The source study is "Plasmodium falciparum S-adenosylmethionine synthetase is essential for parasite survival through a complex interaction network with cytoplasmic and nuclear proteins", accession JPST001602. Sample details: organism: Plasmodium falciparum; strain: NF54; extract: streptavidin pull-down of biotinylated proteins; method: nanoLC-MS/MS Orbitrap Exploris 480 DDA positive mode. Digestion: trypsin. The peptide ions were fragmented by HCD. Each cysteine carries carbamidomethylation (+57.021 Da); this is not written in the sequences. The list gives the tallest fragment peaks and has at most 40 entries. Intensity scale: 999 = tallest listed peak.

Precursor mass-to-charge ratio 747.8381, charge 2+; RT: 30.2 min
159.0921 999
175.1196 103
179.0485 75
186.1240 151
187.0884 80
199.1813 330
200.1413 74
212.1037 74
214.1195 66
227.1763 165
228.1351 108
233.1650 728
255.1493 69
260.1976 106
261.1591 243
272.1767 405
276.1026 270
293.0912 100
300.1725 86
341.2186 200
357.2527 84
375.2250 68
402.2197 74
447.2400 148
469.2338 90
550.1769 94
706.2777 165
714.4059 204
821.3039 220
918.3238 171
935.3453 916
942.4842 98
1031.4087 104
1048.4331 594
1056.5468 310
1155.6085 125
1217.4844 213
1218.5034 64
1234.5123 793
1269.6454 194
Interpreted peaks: 159.0921 W immonium, 935.3453 y7, 1234.5123 y9, 233.1650 a2, 1048.4331 y8, 272.1767 internal-IW-CO, 261.1591 b2, 821.3039 y6, 1217.4844 y9-NH3, 918.3238 y7-NH3, 706.2777 y5, 447.2400 b3, 228.1351 internal-IN, 1031.4087 y8-NH3, 293.0912 y2, 550.1769 y4, 300.1725 internal-IW, 200.1413 internal-IN-CO
Interpretation: FIWINDRPCCN [99%]
Calculated mass: 1493.6544 Da | Intensity explained: 67% | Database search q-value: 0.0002 | Precursor neutral mass: 1493.662 Da | Order taken from the database: F1-I2, P8-C9, C10-N11